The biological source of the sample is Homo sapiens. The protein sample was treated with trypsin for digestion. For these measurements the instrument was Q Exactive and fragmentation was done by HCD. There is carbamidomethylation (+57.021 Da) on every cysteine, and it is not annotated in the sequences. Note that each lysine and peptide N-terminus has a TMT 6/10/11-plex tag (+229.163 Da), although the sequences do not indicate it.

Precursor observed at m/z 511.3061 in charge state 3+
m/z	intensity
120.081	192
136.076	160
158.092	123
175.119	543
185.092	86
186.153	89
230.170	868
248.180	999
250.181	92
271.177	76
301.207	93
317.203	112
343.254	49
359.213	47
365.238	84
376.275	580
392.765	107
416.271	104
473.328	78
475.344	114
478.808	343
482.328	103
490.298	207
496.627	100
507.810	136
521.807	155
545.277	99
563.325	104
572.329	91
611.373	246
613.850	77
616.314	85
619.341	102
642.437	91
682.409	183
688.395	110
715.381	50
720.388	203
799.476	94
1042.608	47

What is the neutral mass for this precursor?
Take the m/z, subtract 1.00728, multiply what remains by 3, and you get 1530.896 Da.

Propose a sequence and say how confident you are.
LREALTETTLR, 99%

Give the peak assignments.
y1+	175.119
y4+	490.298
y5+	619.341
y6+	720.388
b1+	343.254
b2++	250.181
b7+	1042.608
b7++	521.807
b8++	572.329
y1-NH3+	158.092
y2-NH3+	271.177
b2-NH3+	482.328
b3-NH3+	611.373
b4-NH3+	682.409
b8-H2O++	563.325
b9-H2O++	613.850
whole tag	230.170

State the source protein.
Protein phosphatase 1 regulatory subunit 12C (PPP1R12C, Q9BZL4), residues 697 to 707.

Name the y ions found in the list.
y1, y4, y5 and y6.

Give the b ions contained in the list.
b1, b2, b7 and b8.

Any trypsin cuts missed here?
1, on the C-terminal side of R2.